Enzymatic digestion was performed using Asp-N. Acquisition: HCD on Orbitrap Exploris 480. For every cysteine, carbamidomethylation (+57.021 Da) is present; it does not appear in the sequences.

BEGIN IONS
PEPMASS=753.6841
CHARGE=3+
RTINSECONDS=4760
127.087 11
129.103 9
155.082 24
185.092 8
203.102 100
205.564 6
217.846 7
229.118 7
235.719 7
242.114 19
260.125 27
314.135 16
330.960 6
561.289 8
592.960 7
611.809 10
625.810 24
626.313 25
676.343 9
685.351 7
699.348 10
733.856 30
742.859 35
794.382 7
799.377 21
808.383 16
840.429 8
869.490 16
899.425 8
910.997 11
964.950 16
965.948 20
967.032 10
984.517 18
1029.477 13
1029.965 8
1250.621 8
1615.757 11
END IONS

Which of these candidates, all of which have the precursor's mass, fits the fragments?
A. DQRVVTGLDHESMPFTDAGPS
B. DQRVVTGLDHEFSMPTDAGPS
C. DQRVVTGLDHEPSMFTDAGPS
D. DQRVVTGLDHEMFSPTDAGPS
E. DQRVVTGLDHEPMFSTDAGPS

Which one? B, DQRVVTGLDHEFSMPTDAGPS. Series b and y, matched ions: 8 for A, 12 for B, 8 for C, 10 for D and 8 for E.

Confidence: very high, 99%
Fragment matches: 127.09 -> internal GP-CO, 155.08 -> internal GP, 185.09 -> y2-H2O, 203.10 -> y2, 229.12 -> internal LD, 242.11 -> y3-H2O, 260.13 -> y3, 314.14 -> internal PTD, 561.29 -> b10^2, 625.81 -> b11^2, 626.31 -> b11^2 isotope, 699.35 -> b12^2, 733.86 -> b13-H2O^2, 742.86 -> b13^2, 799.38 -> b14-H2O^2, 808.38 -> b14^2, 869.49 -> b8, 964.95 -> b17^2, 984.52 -> b9, 1250.62 -> b11, 1615.76 -> b14